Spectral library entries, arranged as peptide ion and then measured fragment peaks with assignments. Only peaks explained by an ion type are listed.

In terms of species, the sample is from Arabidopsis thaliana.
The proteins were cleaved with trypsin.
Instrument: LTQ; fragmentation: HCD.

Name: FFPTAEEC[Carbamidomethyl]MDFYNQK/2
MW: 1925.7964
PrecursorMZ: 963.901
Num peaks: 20
120.081 100 imm F
129.102 16 y1-H2O
136.075 31 imm Y
147.113 20 y1
252.134 29 PTA-H2O internal
267.148 75 a2
270.144 16 PTA internal
295.143 29 b2
372.188 14 y3-NH3
399.185 27 PTAE internal
528.227 17 PTAEE internal
552.276 26 y4
699.344 28 y5
814.378 21 y6
816.834 44 y13^2+
1105.441 21 y8
1234.480 17 y9
1363.523 14 y10
1434.566 16 y11
1632.656 14 y13
ID confidence: 0.99

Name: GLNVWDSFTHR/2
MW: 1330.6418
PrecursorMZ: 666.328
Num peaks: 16
120.081 44 imm F
143.118 53 a2
159.091 16 imm W
171.113 41 b2
175.119 43 y1
186.123 42 NV-CO internal
200.139 11 LN-CO internal
214.118 14 NV internal
228.134 31 LN internal
285.155 100 b3
356.229 24 a4
384.223 18 b4
647.323 47 y5
762.351 51 y6
948.429 94 y7
1047.504 16 y8
ID confidence: 0.99

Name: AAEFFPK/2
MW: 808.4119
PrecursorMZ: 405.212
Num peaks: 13
102.055 16 imm E
115.087 70 a2
120.081 58 imm F
129.102 48 y1-H2O
130.086 23 y1-NH3
143.081 45 b2
147.113 46 y1
226.154 16 y2-H2O
244.165 100 y2
391.235 18 y3
538.301 15 y4
667.344 24 y5
738.381 13 y6
ID confidence: 0.99